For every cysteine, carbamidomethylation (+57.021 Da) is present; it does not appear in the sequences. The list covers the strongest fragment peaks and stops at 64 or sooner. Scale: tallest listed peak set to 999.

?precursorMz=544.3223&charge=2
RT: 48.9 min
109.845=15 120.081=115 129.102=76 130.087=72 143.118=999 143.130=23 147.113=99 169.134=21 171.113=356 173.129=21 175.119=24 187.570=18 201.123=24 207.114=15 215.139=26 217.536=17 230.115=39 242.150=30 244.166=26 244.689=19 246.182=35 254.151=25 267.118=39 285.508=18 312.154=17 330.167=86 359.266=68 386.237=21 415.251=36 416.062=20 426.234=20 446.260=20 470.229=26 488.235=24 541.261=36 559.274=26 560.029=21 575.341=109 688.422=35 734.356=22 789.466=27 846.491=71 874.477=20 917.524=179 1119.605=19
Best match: GIAGTLTDIVK
Confidence: 99%
Could also be: n/a
Calculated mass: 1086.6285 Da; Cleavages seen: 8 of 10; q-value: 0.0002; Protein: Integrin alpha-4 (Itga4, Q00651); Protein positions: 875-885; Species: Mus musculus; Measured neutral mass: 1086.630 Da
What each peak is: a2 143.12, b2 171.11, y9 917.52, y5 575.34, y1 147.11, internal LTD 330.17, y1-H2O 129.10, y1-NH3 130.09, y8 846.49, y3 359.27, internal AGT 230.12, y6 688.42, y2 246.18, b3 242.15, y7 789.47, internal TL 215.14, y7-H2O++ 386.24, internal LTD-H2O 312.15

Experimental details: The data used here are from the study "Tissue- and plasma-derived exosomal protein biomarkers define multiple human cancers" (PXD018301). Organisms in this study: Homo sapiens and Mus musculus. The study profiles the proteome of exosomes and exomeres from cancer cell lines, tissue explants, plasma and other bodily fluids to find pan-exosome markers and cancer-specific exosomal protein biomarkers. Sample conditions: strain: AsPC-1 (pancreatic cancer cell line); material: exosomes from cell culture supernatant; extract: sequential ultracentrifugation, tryptic digest. Enzymatic digestion was performed using trypsin. Fragmentation by HCD.